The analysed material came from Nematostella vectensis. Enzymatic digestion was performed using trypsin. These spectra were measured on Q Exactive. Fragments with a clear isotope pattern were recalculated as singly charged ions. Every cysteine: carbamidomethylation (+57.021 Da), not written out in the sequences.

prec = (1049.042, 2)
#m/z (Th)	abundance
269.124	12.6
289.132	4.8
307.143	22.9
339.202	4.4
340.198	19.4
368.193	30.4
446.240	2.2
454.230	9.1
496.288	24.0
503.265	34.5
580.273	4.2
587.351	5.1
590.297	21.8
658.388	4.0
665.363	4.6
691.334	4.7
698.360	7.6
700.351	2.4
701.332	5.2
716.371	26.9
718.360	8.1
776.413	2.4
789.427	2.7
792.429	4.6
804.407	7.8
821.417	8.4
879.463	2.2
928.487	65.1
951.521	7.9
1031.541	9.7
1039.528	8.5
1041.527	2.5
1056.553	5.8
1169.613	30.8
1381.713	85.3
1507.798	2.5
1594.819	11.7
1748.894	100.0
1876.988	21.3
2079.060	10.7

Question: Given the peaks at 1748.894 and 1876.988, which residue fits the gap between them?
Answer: The gap amounts to 128.094; the matching residue is lysine (K) at residue mass 128.095.

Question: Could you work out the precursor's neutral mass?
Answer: 2096.069 Da; that is (m/z − 1.00728) times 2.

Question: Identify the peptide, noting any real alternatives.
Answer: GYKPGGGVPDIQPIQSPVCK
Reliability: 99%
Other possibilities: -

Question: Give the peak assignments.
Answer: 307.143 is y(2), 590.297 is y(5), 718.360 is y(6), 928.487 is y(8), 1056.553 is y(9), 1381.713 is y(12), 1748.894 is y(17), 1876.988 is y(18), 446.240 is b(4), 503.265 is b(5), 716.371 is b(8), 1041.527 is b(11), 1169.613 is b(12), 1507.798 is b(15), 1594.819 is b(16), 289.132 is y(2)-H2O, 700.351 is y(6)-H2O, 701.332 is y(6)-NH3, 1039.528 is y(9)-NH3, 698.360 is b(8)-H2O, 269.124 is int(PGGG), 339.202 is int(IQP), 340.198 is int(KPGG), 368.193 is int(PGGGV), 454.230 is int(PDIQ)

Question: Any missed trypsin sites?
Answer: No missed cleavages.

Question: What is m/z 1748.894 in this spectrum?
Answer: The annotation at m/z 1748.894 is y(17), which stands for the last 17 residues (PGGGVPDIQPIQSPVCK), charge 1+.

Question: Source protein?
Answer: Uncharacterized protein (NEMVEDRAFT_v1g247512, A7SUN8), residues 44 to 63.